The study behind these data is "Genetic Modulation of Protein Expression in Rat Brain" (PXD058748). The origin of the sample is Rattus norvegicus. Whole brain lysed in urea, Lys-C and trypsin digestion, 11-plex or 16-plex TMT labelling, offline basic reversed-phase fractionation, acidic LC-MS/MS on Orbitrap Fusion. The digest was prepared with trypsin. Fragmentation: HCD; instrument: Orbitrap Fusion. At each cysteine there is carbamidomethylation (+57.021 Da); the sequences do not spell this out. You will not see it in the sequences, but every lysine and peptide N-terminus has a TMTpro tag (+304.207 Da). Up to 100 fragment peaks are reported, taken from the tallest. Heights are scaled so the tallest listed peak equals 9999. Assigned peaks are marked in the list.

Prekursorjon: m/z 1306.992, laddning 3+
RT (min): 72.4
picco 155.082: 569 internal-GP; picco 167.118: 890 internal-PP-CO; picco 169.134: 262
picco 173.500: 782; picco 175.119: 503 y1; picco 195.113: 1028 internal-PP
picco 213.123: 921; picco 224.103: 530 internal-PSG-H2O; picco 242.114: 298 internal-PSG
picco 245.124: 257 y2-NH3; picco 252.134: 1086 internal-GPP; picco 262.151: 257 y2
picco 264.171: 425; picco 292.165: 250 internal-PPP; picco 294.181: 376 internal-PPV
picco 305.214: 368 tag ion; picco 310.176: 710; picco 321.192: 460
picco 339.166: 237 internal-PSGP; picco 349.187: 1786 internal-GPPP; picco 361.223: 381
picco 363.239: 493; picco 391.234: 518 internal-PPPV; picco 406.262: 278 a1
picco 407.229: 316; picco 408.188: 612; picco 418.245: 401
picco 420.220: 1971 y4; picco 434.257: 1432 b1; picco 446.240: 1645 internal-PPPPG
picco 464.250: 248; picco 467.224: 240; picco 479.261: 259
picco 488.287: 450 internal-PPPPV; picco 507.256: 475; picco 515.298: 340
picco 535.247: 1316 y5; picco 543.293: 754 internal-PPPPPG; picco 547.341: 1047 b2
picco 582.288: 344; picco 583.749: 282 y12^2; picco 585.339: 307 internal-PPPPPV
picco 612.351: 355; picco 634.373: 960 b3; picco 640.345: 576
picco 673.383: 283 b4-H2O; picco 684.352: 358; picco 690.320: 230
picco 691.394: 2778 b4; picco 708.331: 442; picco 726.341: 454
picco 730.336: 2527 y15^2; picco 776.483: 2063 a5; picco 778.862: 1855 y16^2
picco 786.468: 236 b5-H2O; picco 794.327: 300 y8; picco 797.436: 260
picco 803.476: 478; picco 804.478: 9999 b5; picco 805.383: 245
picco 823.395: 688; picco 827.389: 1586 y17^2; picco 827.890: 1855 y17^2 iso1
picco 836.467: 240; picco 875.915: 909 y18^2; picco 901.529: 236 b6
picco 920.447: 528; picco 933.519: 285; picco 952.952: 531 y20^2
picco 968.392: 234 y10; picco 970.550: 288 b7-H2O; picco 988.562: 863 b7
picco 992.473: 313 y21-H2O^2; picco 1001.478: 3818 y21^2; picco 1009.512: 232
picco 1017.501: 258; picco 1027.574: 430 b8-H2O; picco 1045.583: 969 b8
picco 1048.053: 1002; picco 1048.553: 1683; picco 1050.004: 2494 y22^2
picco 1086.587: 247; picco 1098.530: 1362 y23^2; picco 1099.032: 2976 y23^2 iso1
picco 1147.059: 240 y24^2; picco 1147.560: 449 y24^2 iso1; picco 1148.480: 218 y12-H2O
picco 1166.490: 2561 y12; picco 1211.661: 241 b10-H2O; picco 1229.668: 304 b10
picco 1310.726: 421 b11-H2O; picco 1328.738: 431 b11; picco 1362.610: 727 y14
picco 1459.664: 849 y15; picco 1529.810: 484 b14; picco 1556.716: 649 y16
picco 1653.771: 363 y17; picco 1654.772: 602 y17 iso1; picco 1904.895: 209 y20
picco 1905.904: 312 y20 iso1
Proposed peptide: ELSGLPSGPSVGSGPPPPPPGPPPPPVPTSSGSDDSASR, probability 99%
Modifications: only the fixed ones; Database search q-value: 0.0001; From protein: Adenylyl cyclase-associated protein 1 (Cap1, Q08163); Residues: 215-253; Protein's organism: Rattus norvegicus; Observed mass: 3917.954 Da